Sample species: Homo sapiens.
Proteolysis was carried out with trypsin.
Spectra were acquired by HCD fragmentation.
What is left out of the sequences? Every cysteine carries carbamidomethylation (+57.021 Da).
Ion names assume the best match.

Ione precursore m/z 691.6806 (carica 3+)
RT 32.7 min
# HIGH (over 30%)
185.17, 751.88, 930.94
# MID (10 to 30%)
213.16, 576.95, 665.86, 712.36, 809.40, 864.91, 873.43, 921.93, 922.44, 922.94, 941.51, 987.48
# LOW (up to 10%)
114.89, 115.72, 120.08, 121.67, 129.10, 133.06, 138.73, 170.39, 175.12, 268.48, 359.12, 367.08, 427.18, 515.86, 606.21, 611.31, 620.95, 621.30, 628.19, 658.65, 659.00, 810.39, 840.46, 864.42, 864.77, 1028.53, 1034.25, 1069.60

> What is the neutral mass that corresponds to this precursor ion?
M = (m/z − 1.00728) × 3 = 2072.020 Da.

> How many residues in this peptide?
Residues: 18.

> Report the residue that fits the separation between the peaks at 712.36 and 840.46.
The residue mass of lysine (K) is 128.09, which matches the gap of 128.10.

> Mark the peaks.
175.12 → y_1 +R
611.31 → y_5
712.36 → y_6 +T
840.46 → y_7 +K
941.51 → y_8 +T
1069.60 → y_9 +K
665.86 → y_11^2 +NF
751.88 → y_13^2 +GD
809.40 → y_14^2 +D
873.43 → y_15^2 +Q
930.94 → y_16^2 +D
987.48 → y_17^2 +I
213.16 → b_2 +VI
864.42 → y_15-H2O^2
864.91 → y_15-NH3^2
921.93 → y_16-H2O^2
922.44 → y_16-NH3^2
185.17 → a_2
120.08 → immonium F
922.94 → y_16-NH3^2+i

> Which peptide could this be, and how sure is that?
VIDQDGDNFKTKTTSTFR, 0.99

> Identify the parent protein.
Retinol-binding protein 2 (RBP2, P50120), residues 42 to 59.